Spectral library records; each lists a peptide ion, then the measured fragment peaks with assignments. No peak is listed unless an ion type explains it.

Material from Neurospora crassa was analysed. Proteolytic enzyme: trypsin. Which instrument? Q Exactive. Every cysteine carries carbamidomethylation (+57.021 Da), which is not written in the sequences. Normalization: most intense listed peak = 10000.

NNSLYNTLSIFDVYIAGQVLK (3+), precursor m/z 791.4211
[101.0720,1569] = imm. Q
[120.0810,8242] = imm. F
[129.0660,798] = internal-AG
[129.1030,2832] = y1-H2O
[130.0870,2346] = y1-NH3
[136.0760,10000] = imm. Y
[147.1130,3159] = y1
[157.1340,850] = internal-IA-CO
[173.1290,2654] = internal-SL-CO
[183.1130,838] = internal-SL-H2O
[185.1290,1483] = internal-IA
[186.0880,2285] = internal-GQ
[201.1240,2937] = internal-SL
[212.0670,1949] = b2-NH3
[216.0980,1178] = internal-NT
[229.0940,4258] = b2
[249.1600,2098] = internal-LY-CO
[257.1250,2976] = internal-AGQ
[260.1970,3054] = y2
[263.1030,2072] = internal-FD
[277.1560,1124] = internal-LY
[285.1570,2489] = internal-GQV
[298.1150,3135] = b3-H2O
[316.1260,1553] = b3
[356.1930,2123] = internal-AGQV
[359.2670,1594] = y3
[362.1710,961] = internal-FDV
[370.2080,1186] = internal-IAGQ
[376.1850,1047] = internal-IFD
[378.1670,862] = internal-DVY
[411.1990,2277] = b4-H2O
[429.2090,1602] = b4
[463.2170,797] = internal-SIFD
[544.3480,5610] = y5
[615.3850,7314] = y6
[728.4700,4590] = y7
[789.3570,1049] = b7-H2O
[891.5340,4719] = y8
[903.4250,930] = b8-NH3
[989.4690,1416] = b9-H2O
[990.5910,1020] = y9
[1105.6340,1595] = y10
[1252.7030,1040] = y11
Conf.: very high

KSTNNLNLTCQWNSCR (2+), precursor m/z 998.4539
[112.0880,881] = imm. R-NH3
[158.0930,1170] = y1-NH3
[175.1200,10000] = y1
[198.1250,431] = b2-H2O
[299.1710,367] = b3-H2O
[330.1420,376] = internal-TNN
[414.2020,326] = b4-NH3
[422.1850,1182] = y3
[528.2460,1166] = b5-NH3
[536.2280,1152] = y4
[658.3530,418] = b6
[755.3740,298] = b7-NH3
[850.3670,300] = y6
[1010.3970,1897] = y7
[1094.4070,306] = y8-NH3
[1111.4460,3937] = y8
[1224.5310,1765] = y9
[1338.5680,3044] = y10
Conf.: high

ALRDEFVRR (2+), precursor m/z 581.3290
[102.0560,531] = imm. E
[112.0880,1102] = imm. R-NH3
[120.0820,717] = imm. F
[157.1090,556] = y1-H2O
[157.1340,1207] = a2
[158.0930,1044] = y1-NH3
[175.1200,10000] = y1
[341.2280,420] = b3
[456.2590,675] = b4
[494.2730,591] = b8++
[557.3010,401] = a5
[572.3270,1371] = p-H2O++
[572.8190,3717] = p-NH3++
[585.2980,483] = b5
[732.3650,555] = b6
[804.4050,559] = y6-NH3
[831.4310,542] = b7
[970.5020,358] = b8-NH3
[987.5430,765] = b8
Conf.: very high

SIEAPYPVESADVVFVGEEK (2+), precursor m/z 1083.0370
[120.0810,1147] = imm. F
[129.1030,1575] = y1-H2O
[136.0760,1963] = imm. Y
[141.1020,601] = internal-AP-CO
[147.1130,899] = y1
[169.0980,1112] = internal-AP
[169.1340,3870] = internal-PV-CO
[173.1290,10000] = a2
[183.1130,509] = b2-H2O
[197.1290,2798] = internal-PV
[201.0870,745] = internal-EA
[201.1240,7554] = b2
[233.1290,5361] = internal-PY-CO
[258.1460,1173] = y2-H2O
[261.1240,2751] = internal-PY
[276.1560,986] = y2
[298.1400,697] = internal-EAP
[312.1560,534] = b3-H2O
[314.1710,627] = internal-IEA
[326.1720,2629] = internal-PVE
[330.1680,4744] = b3
[332.1610,564] = internal-APY
[358.1750,598] = internal-PYP
[401.2050,1483] = b4
[413.2050,814] = internal-PVES
[457.2460,573] = internal-PYPV
[462.2210,3975] = y4
[498.2570,553] = b5
[561.2890,1713] = y5
[599.2690,2219] = internal-PVESAD
[708.3600,3364] = y6
[807.4290,1506] = y7
[906.4950,1179] = y8
[1021.5280,1295] = y9
[1092.5570,760] = y10
[1179.5909,1554] = y11
[1308.6410,1930] = y12
[1504.7581,2013] = y14
Conf.: very high

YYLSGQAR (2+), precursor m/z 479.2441
[101.0720,894] = imm. Q
[112.0880,286] = imm. R-NH3
[136.0760,10000] = imm. Y
[158.0930,399] = y1-NH3
[175.1190,1587] = y1
[240.1350,836] = internal-LSG-H2O
[258.1450,2021] = internal-LSG
[273.1210,392] = internal-SGQ
[299.1400,4185] = a2
[327.1340,945] = b2
[344.1570,282] = internal-SGQA
[386.2050,556] = internal-LSGQ
[431.2370,656] = y4
[518.2690,2915] = y5
[613.3400,328] = y6-H2O
[614.3310,341] = y6-NH3
[631.3540,4675] = y6
[794.4170,1128] = y7
Conf.: very high

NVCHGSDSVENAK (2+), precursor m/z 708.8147
[102.0560,862] = imm. E
[110.0720,6401] = imm. H
[129.1030,4912] = y1-H2O
[130.0870,2632] = y1-NH3
[133.0430,4148] = imm. C(cam)
[147.1130,5479] = y1
[186.1240,10000] = a2
[200.1400,749] = y2-H2O
[214.1190,4180] = b2
[218.1500,4329] = y2
[270.1030,953] = internal-CH-CO
[298.0990,2622] = internal-CH
[315.1670,1191] = y3-NH3
[332.1950,4517] = y3
[355.1190,1096] = internal-CHG
[374.1500,3479] = b3
[443.2260,732] = y4-H2O
[461.2360,1522] = y4
[513.7340,777] = y10-NH3++
[522.2390,4487] = y10++
[560.3020,767] = y5
[593.7440,1421] = y11-NH3++
[602.2580,1069] = y11++
[647.3370,2612] = y6
[770.2860,1199] = b7
[839.3070,1351] = b8-H2O
[849.3880,886] = y8
[857.3160,1332] = b8
[906.4170,7271] = y9
[1043.4670,2712] = y10
[1085.4310,1132] = b10
Conf.: very high